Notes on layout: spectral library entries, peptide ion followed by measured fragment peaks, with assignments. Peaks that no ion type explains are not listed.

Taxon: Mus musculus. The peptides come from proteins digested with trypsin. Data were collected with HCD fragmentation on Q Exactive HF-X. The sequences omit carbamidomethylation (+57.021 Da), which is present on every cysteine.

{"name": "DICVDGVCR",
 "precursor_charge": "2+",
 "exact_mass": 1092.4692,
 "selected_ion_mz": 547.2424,
 "data": [[133.043, 38, "immonium C(cam)"], [175.119, 58, "y1"], [201.124, 100, "a2"], [229.120, 16, "b2"], [389.146, 18, "b3"], [606.267, 69, "y5"], [705.331, 37, "y6"], [865.365, 52, "y7"]]}
Conf.: 98%

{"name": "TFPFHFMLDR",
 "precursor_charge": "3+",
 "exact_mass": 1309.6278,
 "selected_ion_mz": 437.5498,
 "data": [[110.072, 36, "immonium H"], [120.081, 37, "immonium F"], [175.119, 22, "y1"], [217.134, 14, "FP-CO internal"], [221.129, 100, "a2"], [245.129, 6, "FP internal"], [249.123, 8, "b2"], [257.139, 5, "FH-CO internal"], [285.135, 12, "FH internal"], [354.843, 5, "y8^3"], [382.187, 10, "PFH internal"], [403.231, 6, "y3"], [409.703, 41, "y6^2"], [483.239, 11, "y7^2"], [531.766, 17, "y8^2"], [534.272, 14, "y4"], [681.342, 47, "y5"], [818.393, 22, "y6"], [965.467, 7, "y7"]]}
Conf.: 99%

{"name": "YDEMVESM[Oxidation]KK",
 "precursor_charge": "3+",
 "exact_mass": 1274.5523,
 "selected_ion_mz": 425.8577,
 "data": [[102.055, 19, "immonium E"], [104.053, 10, "immonium M"], [129.103, 43, "y1-H2O"], [130.086, 5, "y1-NH3"], [136.076, 100, "immonium Y"], [147.113, 8, "y1"], [251.103, 5, "a2"], [279.097, 10, "b2"], [408.137, 5, "b3"], [434.717, 7, "y7^2"], [490.232, 6, "y8-H2O^2"], [499.240, 4, "y8^2"], [509.276, 8, "y4"], [524.756, 4, "y9-CH4SO^2"], [556.751, 12, "y9^2"], [638.319, 19, "y5"], [673.391, 6, "y6-CH4SO"], [737.386, 14, "y6"]]}
Conf.: 99%

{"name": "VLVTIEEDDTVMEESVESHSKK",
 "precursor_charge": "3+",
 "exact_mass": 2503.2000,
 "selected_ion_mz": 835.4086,
 "data": [[110.072, 9, "immonium H"], [129.103, 18, "y1-H2O"], [147.113, 14, "y1"], [185.165, 71, "a2"], [213.160, 100, "b2"], [312.229, 14, "b3"], [395.267, 14, "b4-H2O"], [413.277, 10, "b4"], [860.891, 9, "y15^2"], [901.472, 9, "y8"], [925.413, 12, "y16^2"], [925.922, 19, "y16^2 isotope"], [980.922, 10, "y17-H2O^2"], [989.935, 39, "y17^2"], [1030.517, 12, "y9"], [1046.476, 24, "y18^2"], [1097.004, 30, "y19^2"], [1097.501, 56, "y19^2 isotope"], [1146.543, 22, "y20^2"], [1159.559, 10, "y10"], [1290.600, 19, "y11"]]}
Conf.: 99%